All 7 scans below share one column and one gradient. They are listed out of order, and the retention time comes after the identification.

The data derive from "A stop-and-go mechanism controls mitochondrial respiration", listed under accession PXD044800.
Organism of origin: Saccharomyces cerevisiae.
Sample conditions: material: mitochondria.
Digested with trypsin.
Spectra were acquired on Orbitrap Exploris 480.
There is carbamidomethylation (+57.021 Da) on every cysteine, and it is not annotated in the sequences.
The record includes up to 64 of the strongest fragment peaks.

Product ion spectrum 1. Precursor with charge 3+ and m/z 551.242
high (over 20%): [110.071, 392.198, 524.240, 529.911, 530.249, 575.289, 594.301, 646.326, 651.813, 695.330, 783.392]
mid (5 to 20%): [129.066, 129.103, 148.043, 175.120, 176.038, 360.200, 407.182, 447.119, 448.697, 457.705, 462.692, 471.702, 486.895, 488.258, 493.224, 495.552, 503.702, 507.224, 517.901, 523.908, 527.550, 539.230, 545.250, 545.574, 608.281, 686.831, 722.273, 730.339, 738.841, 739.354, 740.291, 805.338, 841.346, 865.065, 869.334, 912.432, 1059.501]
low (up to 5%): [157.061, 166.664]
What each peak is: 175.120 = y1 +R | 360.200 = y3 +NA | 488.258 = y4 +Q | 575.289 = y5 +S | 646.326 = y6 +A | 783.392 = y7 +H | 392.198 = y7(2+) | 912.432 = y8 +E | 1059.501 = y9 +F | 530.249 = y9(2+) | 594.301 = y10(2+) +K | 651.813 = y11(2+) +D | 695.330 = y12(2+) +S | 738.841 = y13(2+) +S | 176.038 = b1 +[Formyl]-M[Oxidation] | 740.291 = b6 | 869.334 = b7 +E | 503.702 = b8(2+) +H | 730.339 = y13-NH3(2+) | 447.119 = b4-H2O | 722.273 = b6-H2O | 805.338 = b7-CH4SO | 148.043 = a1 | 841.346 = a7 | 529.911 = precursor-CH4SO(3+) | 545.574 = precursor-NH3(3+) | 110.071 = H immonium
Candidate peptides:
1. [Formyl]-M[Oxidation]SSDKFEHASQNAR (highly likely, 90%)
Elution time: 42.2 minutes

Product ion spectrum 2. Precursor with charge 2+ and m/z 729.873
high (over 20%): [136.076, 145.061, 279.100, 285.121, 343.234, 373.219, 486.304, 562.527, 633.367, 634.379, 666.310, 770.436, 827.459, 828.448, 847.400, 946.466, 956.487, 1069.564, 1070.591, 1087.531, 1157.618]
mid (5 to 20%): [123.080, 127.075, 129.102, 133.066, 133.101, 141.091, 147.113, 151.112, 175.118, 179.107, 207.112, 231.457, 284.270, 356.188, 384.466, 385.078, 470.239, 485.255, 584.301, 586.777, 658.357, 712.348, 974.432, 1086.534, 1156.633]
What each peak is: 175.118 = y1 +R | 373.219 = y3 +PT | 486.304 = y4 +L | 633.367 = y5 +F | 770.436 = y6 +H | 827.459 = y7 +G | 956.487 = y8 +E | 1069.564 = y9 +L | 1156.633 = y10 +S | 145.061 = b2 +SG | 1086.534 = b11 | 356.188 = y3-NH3 | 470.239 = y8-NH3(2+) | 285.121 = b4-H2O | 1087.531 = b11 13C
Candidate peptides:
1. SGGTSLEGHFLPTR (almost certain, 99%)
Elution time: 85.0 minutes

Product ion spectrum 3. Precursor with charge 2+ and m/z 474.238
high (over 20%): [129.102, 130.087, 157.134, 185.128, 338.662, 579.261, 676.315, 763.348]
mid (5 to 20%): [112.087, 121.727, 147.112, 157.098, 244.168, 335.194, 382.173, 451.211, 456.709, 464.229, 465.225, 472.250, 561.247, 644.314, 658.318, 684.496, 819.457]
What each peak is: 147.112 = y1 +K | 335.194 = y3 +TS | 464.229 = y4 +E | 579.261 = y5 +N[Deamidated] | 676.315 = y6 +P | 338.662 = y6(2+) | 763.348 = y7 +S | 382.173 = y7(2+) | 185.128 = b2 +AL | 129.102 = y1-H2O | 130.087 = y1-NH3 | 561.247 = y5-H2O | 157.134 = a2 | 244.168 = a3 | 465.225 = precursor-H2O(2+)
Candidate peptides:
1. ALSPN[Deamidated]ETSK (almost certain, 98%)
Elution time: 28.8 minutes

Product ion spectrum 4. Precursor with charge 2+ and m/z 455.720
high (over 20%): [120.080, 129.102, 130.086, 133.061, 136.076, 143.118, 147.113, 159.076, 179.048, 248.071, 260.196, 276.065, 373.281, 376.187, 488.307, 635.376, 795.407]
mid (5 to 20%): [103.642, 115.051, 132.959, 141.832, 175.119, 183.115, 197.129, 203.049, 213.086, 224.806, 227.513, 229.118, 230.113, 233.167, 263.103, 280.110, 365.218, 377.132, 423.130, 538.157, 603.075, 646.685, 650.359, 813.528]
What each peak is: 147.113 = y1 +K | 260.196 = y2 +I | 373.281 = y3 +L | 488.307 = y4 +D | 635.376 = y5 +F | 795.407 = y6 +C | 276.065 = b2 +N[Deamidated]C | 423.130 = b3 +F | 538.157 = b4 +D | 129.102 = y1-H2O | 130.086 = y1-NH3 | 248.071 = a2 | 229.118 = internal DL | 263.103 = internal FD | 376.187 = internal FDL | 120.080 = F immonium
Candidate peptides:
1. N[Deamidated]CFDLIK (almost certain, 99%)
Elution time: 99.4 minutes

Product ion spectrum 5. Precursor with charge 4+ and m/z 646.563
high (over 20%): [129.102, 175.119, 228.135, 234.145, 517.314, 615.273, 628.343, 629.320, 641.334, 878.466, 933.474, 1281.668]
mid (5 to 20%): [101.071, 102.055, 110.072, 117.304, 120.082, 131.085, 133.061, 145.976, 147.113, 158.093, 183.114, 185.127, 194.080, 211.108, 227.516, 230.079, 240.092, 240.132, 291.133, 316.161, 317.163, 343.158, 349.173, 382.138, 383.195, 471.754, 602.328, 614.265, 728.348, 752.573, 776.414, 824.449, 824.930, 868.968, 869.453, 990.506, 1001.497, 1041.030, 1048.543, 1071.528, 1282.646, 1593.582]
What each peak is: 147.113 = y1 +K | 234.145 = y2 +S | 349.173 = y3 +N[Deamidated] | 615.273 = y5 +HE | 728.348 = y6 +I | 471.754 = y8(2+) +TL | 1071.528 = y9 +E | 1281.668 = y11 +PL | 641.334 = y11(2+) | 868.968 = y15(2+) | 933.474 = y16(2+) +E | 990.506 = y17(2+) +N | 1041.030 = y18(2+) +T | 228.135 = b2 +LN | 343.158 = b3 +D | 129.102 = y1-H2O | 824.449 = y14-H2O(2+) | 824.930 = y14-NH3(2+) | 211.108 = b2-NH3 | 382.138 = internal HEN[Deamidated] | 101.071 = Q immonium | 102.055 = E immonium | 110.072 = H immonium
Candidate peptides:
1. LNDCTNEAQQKPLETLIHEN[Deamidated]SK (almost certain, 99%)
Elution time: 88.0 minutes

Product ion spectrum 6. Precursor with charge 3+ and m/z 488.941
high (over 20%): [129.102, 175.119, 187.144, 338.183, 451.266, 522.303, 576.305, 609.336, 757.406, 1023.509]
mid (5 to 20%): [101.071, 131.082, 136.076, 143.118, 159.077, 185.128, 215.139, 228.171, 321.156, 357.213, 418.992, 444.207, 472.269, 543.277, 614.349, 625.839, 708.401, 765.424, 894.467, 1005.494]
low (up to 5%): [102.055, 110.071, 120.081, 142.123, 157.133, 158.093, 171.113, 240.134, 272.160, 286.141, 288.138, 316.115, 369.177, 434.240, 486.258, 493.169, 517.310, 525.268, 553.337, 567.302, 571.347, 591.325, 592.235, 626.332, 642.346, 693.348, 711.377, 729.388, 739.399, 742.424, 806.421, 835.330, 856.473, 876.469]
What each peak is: 175.119 = y1 +R | 338.183 = y2 +Y | 451.266 = y3 +L | 522.303 = y4 +A | 609.336 = y5 +S | 708.401 = y6 +V | 765.424 = y7 +G | 894.467 = y8 +E | 1023.509 = y9 +E | 576.305 = y10(2+) +K | 625.839 = y11(2+) +V | 215.139 = b2 +TI | 571.347 = b5 +VKE | 757.406 = b7 +EG | 856.473 = b8 +V | 158.093 = y1-NH3 | 321.156 = y2-NH3 | 434.240 = y3-NH3 | 591.325 = y5-H2O | 1005.494 = y9-H2O | 567.302 = y10-H2O(2+) | 553.337 = b5-H2O | 739.399 = b7-H2O | 187.144 = a2 | 131.082 = internal SA-CO | 157.133 = internal AL-CO | 159.077 = internal SA | 185.128 = internal AL | 228.171 = internal VK | 272.160 = internal SAL | 286.141 = internal EGV | 316.115 = internal EEG | 357.213 = internal VKE | 444.207 = internal KEEG | 486.258 = internal VKEE | 102.055 = E immonium | 136.076 = Y immonium
Candidate peptides:
1. TIVKEEGVSALYR (almost certain, 99%)
Elution time: 77.2 minutes

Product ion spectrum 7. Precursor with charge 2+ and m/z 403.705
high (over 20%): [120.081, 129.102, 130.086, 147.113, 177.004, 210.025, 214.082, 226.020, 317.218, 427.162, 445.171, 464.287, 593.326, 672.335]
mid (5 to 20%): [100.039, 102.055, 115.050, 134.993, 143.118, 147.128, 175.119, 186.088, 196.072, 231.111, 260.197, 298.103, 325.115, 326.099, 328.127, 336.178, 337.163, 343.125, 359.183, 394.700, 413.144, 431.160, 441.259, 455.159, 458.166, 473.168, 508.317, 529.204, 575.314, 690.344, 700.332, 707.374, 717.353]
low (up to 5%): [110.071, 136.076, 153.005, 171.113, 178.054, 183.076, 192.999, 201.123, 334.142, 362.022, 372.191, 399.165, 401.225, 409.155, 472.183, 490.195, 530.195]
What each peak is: 147.113 = y1 +K | 260.197 = y2 +I | 317.218 = y3 +G | 464.287 = y4 +F | 593.326 = y5 +E | 707.374 = y6 +N | 100.039 = b1 +[Formyl]-A | 214.082 = b2 +N | 343.125 = b3 +E | 490.195 = b4 +F | 129.102 = y1-H2O | 130.086 = y1-NH3 | 575.314 = y5-H2O | 690.344 = y6-NH3 | 196.072 = b2-H2O | 325.115 = b3-H2O | 326.099 = b3-NH3 | 472.183 = b4-H2O | 473.168 = b4-NH3 | 529.204 = b5-H2O | 186.088 = a2 | 394.700 = precursor-H2O(2+) | 143.118 = internal GI-CO | 171.113 = internal GI | 334.142 = internal EFG | 102.055 = E immonium | 120.081 = F immonium
Candidate peptides:
1. [Formyl]-ANEFGIK (highly likely, 85%)
2. none of these (less likely, 15%)
Elution time: 83.7 minutes